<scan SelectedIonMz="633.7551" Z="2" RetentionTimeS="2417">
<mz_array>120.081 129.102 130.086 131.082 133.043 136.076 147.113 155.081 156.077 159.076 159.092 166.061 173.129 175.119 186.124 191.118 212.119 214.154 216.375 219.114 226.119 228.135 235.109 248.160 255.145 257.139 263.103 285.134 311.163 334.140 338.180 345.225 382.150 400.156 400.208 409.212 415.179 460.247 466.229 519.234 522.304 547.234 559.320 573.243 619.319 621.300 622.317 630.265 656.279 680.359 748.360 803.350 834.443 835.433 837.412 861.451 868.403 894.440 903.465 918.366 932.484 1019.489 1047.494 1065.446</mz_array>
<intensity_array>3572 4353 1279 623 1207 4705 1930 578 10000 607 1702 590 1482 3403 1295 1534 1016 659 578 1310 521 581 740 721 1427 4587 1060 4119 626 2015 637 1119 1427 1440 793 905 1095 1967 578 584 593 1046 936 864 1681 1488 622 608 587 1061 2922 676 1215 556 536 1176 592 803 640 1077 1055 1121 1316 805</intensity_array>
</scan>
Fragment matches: y1 +H = 156.077 | y2 +V = 255.145 | y3 +C(+57.02) = 415.179 | y5 +GT = 573.243 | b2 +HF = 285.134 | b3 +D = 400.156 | b4 +F = 547.234 | y6-CH4SO = 656.279 | y7-CH4SO = 803.350 | y9-CH4SO = 1065.446 | b3-H2O = 382.150 | b5-CH4SO = 630.265 | a2 = 257.139 | a4 = 519.234 | imm. F = 120.081 | imm. C(cam) = 133.043
Peptide: HFDFM(+15.99)GTC(+57.02)VH (99%)
Modifications: oxidation on M5 and carbamidomethylation on C8
Chemical formula: C55H75N15O16S2
Theoretical neutral mass: 1265.4958 Da
Cleavages seen: 7 of 9
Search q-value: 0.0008
Protein: Mucin-2 (Fcgbpl1, E9PVG8)
Protein positions: 849-858
Residues the ladder does not order: H1-F2, G6-T7

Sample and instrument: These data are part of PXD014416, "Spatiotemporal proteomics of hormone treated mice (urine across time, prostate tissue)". The material is from Mus musculus. Enzyme used for proteolysis: trypsin. Run on Q Exactive, fragmented with HCD.